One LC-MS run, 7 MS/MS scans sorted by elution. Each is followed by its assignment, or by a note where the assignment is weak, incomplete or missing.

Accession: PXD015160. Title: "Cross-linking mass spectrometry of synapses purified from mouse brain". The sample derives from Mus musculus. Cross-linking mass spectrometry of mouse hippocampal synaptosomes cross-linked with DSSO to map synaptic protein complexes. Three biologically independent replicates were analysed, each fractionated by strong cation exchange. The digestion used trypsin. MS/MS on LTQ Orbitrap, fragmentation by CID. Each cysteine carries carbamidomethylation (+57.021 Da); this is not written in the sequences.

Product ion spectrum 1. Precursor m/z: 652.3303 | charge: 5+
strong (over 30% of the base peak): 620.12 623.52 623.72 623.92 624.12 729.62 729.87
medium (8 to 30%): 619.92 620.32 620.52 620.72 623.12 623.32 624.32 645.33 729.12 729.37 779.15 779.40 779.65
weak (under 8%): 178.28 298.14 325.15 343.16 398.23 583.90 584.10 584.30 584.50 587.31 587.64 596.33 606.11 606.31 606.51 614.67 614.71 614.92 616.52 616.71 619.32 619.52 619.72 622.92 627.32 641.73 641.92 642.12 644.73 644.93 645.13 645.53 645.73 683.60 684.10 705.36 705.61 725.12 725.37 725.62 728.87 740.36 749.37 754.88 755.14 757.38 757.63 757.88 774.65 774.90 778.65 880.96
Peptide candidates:
  GSPTPSGTRPTTGQATPQSQQ(deam)PPKPPEQSRR (0.10)
  GSPTPSGTRPTTGQATPQSQ(deam)QPPKPPEQSRR (0.10)
  GSPTPSGTRPTTGQATPQ(deam)SQQPPKPPEQSRR (0.10)
Annotated peaks under the best match: 325.15 b4-H2O | 343.16 b4 | 587.64 y15 3+ | 596.33 y10 2+ | 623.52 y29 5+ | 623.72 y29 5+ isotope | 623.92 y29 5+ 2nd isotope | 624.12 y29 5+ 3rd isotope | 740.36 b16-H2O 2+ | 749.37 b16 2+ | 880.96 y15 2+

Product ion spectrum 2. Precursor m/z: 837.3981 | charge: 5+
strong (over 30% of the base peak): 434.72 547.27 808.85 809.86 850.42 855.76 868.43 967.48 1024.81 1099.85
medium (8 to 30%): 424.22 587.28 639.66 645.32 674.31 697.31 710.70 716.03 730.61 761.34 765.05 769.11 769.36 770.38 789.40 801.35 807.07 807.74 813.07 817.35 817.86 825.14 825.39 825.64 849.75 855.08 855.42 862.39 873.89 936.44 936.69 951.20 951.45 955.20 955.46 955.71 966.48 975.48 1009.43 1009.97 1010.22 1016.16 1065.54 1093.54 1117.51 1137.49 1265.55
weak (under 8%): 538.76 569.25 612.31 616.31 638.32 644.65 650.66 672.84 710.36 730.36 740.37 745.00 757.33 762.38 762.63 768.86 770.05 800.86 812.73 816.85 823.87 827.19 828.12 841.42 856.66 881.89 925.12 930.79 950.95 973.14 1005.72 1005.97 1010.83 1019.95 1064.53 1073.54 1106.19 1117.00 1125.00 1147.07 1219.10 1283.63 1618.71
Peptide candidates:
  RPTEQQQPQPHHIP(ox)TSAPVYQQPQQQQM(ox)TSSYGGYK (0.40)
  RPTEQQQPQPH(ox)HIPTSAPVYQQPQQQQM(ox)TSSYGGYK (0.10)
  RPTEQQQPQPHH(ox)IPTSAPVYQQPQQQQM(ox)TSSYGGYK (0.10)
  RPTEQQQPQP(ox)HHIPTSAPVYQQPQQQQM(ox)TSSYGGYK (0.05)
Annotated peaks under the best match: 424.22 y4 | 434.72 b7 2+ | 538.76 b9-NH3 2+ | 547.27 b9 2+ | 569.25 y10 2+ | 587.28 y5 | 612.31 b5 | 616.31 PVYQQ internal | 650.66 b17 3+ | 674.31 y6 | 697.31 y12 2+ | 716.03 b19 3+ | 740.37 b6 | 757.33 PQQQQM(ox) internal | 761.34 y7 | 770.38 b20 3+ | 789.40 b13 2+ | 800.86 y14-H2O 2+ | 801.35 y14-NH3 2+ | 809.86 y14 2+ | 813.07 b21 3+ | 855.76 b22 3+ | 862.39 y8 | 868.43 b7 | 873.89 y15 2+ | 930.79 b24 3+ | 966.48 b17-H2O 2+ | 975.48 b17 2+ | 1009.43 y9 | 1016.16 b26 3+ | 1064.53 b19-H2O 2+ | 1065.54 a9 | 1073.54 b19 2+ | 1093.54 b9 | 1117.51 y19 2+ | 1137.49 y10 | 1219.10 b21 2+ | 1265.55 y11 | 1618.71 y14

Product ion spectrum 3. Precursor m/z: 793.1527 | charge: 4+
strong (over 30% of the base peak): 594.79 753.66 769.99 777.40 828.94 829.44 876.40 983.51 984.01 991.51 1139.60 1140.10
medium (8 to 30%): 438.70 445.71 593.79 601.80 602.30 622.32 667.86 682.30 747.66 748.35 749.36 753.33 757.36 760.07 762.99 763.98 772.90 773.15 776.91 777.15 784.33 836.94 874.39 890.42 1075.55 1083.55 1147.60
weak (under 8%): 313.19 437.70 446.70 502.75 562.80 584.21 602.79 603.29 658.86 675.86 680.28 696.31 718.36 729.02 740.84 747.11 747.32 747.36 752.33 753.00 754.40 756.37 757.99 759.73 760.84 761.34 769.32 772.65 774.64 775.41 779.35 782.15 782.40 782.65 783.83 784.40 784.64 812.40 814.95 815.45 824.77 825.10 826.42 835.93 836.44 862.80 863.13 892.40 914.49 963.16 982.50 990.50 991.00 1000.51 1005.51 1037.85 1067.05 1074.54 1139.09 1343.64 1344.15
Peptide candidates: unidentified

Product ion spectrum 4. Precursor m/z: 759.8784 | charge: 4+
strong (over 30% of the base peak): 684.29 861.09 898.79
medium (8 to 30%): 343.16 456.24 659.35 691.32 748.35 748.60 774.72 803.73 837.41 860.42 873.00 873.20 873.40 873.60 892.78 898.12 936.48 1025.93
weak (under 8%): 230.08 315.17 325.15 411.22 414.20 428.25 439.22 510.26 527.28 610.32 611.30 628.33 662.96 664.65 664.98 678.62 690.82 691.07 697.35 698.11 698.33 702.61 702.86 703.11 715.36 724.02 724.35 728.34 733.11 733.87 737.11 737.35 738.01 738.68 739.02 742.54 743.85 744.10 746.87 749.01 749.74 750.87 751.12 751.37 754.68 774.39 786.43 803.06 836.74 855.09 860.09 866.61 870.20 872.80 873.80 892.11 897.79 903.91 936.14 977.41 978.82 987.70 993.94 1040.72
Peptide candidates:
  DNIIATSPVDSN(deam)HQQATLLSHTSSSQRK (0.20)
  DNIIATSPVDSNHQ(deam)QATLLSHTSSSQRK (0.10)
  DNIIATSPVDSNHQQATLLSHTSSSQ(deam)RK (0.10)
  DNIIATSPVDSNHQQ(deam)ATLLSHTSSSQRK (0.10)
Annotated peaks under the best match: 230.08 b2 | 315.17 a3 | 325.15 b3-H2O | 343.16 b3 | 428.25 a4 | 439.22 b4-NH3 | 456.24 b4 | 510.26 b5-NH3 | 527.28 b5 | 610.32 b6-H2O | 611.30 b6-NH3 | 628.33 b6 | 697.35 b7-H2O | 698.33 b7-NH3 | 702.61 y26 4+ | 702.86 y26 4+ isotope | 703.11 y26 4+ 2nd isotope | 715.36 b7 | 774.72 y21 3+ | 803.73 y22 3+ | 837.41 y23 3+ | 861.09 y24 3+ | 898.79 y25 3+ | 936.48 y26 3+

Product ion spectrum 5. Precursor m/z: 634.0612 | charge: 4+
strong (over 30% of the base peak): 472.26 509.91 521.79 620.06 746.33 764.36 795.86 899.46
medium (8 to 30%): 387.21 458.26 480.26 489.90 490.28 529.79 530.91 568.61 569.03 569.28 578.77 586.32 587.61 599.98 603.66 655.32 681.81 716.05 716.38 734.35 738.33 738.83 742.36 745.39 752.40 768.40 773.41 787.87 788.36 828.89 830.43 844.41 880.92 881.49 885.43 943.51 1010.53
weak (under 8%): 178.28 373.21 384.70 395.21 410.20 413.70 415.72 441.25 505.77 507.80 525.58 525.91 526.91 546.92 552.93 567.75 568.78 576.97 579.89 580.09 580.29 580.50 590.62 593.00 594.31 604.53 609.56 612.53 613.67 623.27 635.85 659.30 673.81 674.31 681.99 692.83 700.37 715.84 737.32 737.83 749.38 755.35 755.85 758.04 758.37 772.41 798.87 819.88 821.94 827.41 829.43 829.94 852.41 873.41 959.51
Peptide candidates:
  GRLYPWGIVEVENQAH(ox)CDFVK (0.30)
Annotated peaks: 387.21 b6 2+ | 415.72 b7 2+ | 472.26 b8 2+ | 490.28 b4 | 521.79 b9 2+ | 530.91 y13 3+ | 567.75 y9 2+ | 568.61 y14 3+ | 586.32 b10 2+ | 587.61 y15 3+ | 623.27 y10-H2O 2+ | 635.85 b11 2+ | 681.81 y11 2+ | 681.99 y17 3+ | 700.37 b12 2+ | 737.32 y12-H2O 2+ | 737.83 y12-H2O 2+ isotope | 746.33 y12 2+ | 773.41 b6 | 795.86 y13 2+ | 830.43 b7 | 852.41 y14 2+ | 880.92 y15 2+ | 943.51 b8

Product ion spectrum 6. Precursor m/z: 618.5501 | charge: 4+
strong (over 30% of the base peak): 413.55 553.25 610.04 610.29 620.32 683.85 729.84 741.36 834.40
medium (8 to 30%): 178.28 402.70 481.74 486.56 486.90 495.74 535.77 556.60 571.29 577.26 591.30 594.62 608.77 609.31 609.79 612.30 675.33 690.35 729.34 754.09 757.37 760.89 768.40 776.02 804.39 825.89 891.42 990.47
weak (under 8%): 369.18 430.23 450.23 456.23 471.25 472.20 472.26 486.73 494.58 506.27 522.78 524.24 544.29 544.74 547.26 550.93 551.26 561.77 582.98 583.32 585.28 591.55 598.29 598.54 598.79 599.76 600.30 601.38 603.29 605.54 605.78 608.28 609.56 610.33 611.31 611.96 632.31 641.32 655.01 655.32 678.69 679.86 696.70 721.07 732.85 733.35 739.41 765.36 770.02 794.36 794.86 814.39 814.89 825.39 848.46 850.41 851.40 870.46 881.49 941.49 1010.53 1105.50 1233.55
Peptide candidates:
  KETAM(ox)INWDQPAEAIHNW(diox)IR (0.85)
Bonds covered: 14 of 19 | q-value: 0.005 | Species: Mus musculus
Annotated peaks: 369.18 PAEA internal | 402.70 b7 2+ | 413.55 y10 3+ | 430.23 b4 | 456.23 y11 3+ | 471.25 y7 2+ | 486.73 b8-H2O 2+ | 494.58 y12 3+ | 495.74 b8 2+ | 506.27 y3 | 535.77 y8 2+ | 544.74 b9-NH3 2+ | 553.25 b9 2+ | 556.60 y13 3+ | 571.29 y9 2+ | 577.26 b5 | 594.62 y14 3+ | 603.29 y4-NH3 | 608.28 b10-H2O 2+ | 608.77 b10-NH3 2+ | 611.31 y10-NH3 2+ | 620.32 y4 | 632.31 y15 3+ | 675.33 y11-NH3 2+ | 683.85 y11 2+ | 690.35 b6 | 732.85 y12-NH3 2+ | 733.35 y12-NH3 2+ isotope | 741.36 y12 2+ | 757.37 y5 | 804.39 b7 | 825.39 y13-H2O 2+ | 825.89 y13-NH3 2+ | 834.40 y13 2+ | 870.46 y6 | 891.42 y14 2+ | 941.49 y7 | 990.47 b8 | 1105.50 b9 | 1233.55 b10

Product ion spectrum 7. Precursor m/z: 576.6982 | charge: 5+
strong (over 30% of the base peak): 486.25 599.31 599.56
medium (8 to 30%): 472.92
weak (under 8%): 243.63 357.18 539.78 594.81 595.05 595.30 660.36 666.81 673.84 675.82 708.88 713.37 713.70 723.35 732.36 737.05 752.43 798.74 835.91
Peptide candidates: not identified